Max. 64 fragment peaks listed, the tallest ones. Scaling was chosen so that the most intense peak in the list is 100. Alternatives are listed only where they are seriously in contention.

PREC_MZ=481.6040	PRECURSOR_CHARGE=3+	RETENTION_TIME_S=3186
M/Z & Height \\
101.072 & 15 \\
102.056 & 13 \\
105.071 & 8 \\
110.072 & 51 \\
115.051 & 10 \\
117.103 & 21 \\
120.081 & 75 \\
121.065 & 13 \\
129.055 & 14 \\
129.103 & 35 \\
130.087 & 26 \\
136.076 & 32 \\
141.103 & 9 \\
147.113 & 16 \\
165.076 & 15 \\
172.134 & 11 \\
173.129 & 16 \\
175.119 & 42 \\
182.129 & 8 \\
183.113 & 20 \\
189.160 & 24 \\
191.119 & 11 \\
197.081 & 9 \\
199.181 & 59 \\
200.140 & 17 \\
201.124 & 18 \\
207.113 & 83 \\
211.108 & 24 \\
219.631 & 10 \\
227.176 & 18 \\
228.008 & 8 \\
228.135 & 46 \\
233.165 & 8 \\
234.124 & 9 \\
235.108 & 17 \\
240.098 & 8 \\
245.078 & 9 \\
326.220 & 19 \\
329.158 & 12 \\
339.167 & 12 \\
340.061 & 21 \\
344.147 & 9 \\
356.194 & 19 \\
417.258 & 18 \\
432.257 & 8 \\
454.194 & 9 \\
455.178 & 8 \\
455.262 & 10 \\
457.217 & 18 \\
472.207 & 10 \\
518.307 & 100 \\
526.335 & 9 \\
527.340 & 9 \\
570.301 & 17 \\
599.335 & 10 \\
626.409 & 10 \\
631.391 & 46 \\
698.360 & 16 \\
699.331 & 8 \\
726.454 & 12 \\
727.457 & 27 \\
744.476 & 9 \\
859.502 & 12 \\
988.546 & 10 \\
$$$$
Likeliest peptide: VQQVEDLLTK(gg)R (prob. 99%)
Elemental formula: C61H107N19O21
Precursor error: +0.9 ppm
Explained intensity: 33%
Backbone bonds with an ion: 9 of 10
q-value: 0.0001
Protein: CDK5 regulatory subunit-associated protein 2 (CDK5RAP2, Q96SN8)
Location: 153-163
Observed mass: 1441.790 Da
Residues whose order the peaks leave open: V1-Q2
Fragment ions: 101.07 immonium Q, 102.06 immonium E, 175.12 y1, 200.14 a2, 211.11 b2-NH3, 228.14 b2, 339.17 b3-NH3, 344.15 int VED, 356.19 b3, 417.26 y2, 455.26 b4, 472.21 int QVED, 518.31 y3, 599.34 y9-H2O^2, 631.39 y4, 699.33 b6, 744.48 y5, 859.50 y6, 988.55 y7

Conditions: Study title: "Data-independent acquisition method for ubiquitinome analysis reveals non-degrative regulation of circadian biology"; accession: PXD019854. The sample analysed here came from Homo sapiens. Recorded for this sample: strain: U2OS; material: cells; treatment: MG132 (proteasome inhibitor); dose: 10 µM; time: 4 h; medium: DMEM with 10% fetal bovine serum; extract: diGly (K-ε-GG) antibody enrichment; fraction: pool P2. Proteins were subjected to digestion with trypsin. Spectra were acquired by HCD fragmentation; the instrument was Q Exactive.